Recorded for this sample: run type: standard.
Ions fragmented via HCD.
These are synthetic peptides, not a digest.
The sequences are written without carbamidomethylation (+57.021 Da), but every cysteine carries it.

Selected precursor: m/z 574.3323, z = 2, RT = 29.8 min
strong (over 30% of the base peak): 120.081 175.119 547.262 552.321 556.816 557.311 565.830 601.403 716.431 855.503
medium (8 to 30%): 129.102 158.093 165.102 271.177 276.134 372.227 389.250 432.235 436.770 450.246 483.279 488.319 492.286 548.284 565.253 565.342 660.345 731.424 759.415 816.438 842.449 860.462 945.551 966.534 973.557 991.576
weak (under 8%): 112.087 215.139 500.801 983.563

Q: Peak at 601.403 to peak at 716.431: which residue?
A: The gap equals 115.028 and corresponds to aspartate (D), which has a residue mass of 115.027.

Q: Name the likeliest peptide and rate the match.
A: FQRDLVTLR, probability 0.99

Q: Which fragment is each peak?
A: y1 175.119, y3 389.250, y4 488.319, y5 601.403, y6 716.431, y7++ 436.770, y8++ 500.801, b2 276.134, b3 432.235, b4 547.262, b5 660.345, b6 759.415, b7 860.462, y1-NH3 158.093, y2-NH3 271.177, y3-NH3 372.227, y7-NH3 855.503, y8-NH3 983.563, y8-NH3++ 492.286, b7-H2O 842.449, a6 731.424, internal-TL 215.139, immonium R-NH3 112.087, immonium F 120.081

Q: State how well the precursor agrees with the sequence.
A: -0.8 ppm, based on a calculated m/z of 574.3327.

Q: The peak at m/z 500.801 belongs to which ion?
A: The identity of the m/z 500.801 peak is y8++: the last 8 residues (QRDLVTLR), charge 2+.

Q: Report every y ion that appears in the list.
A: y1, y3, y4, y5, y6, y7 and y8.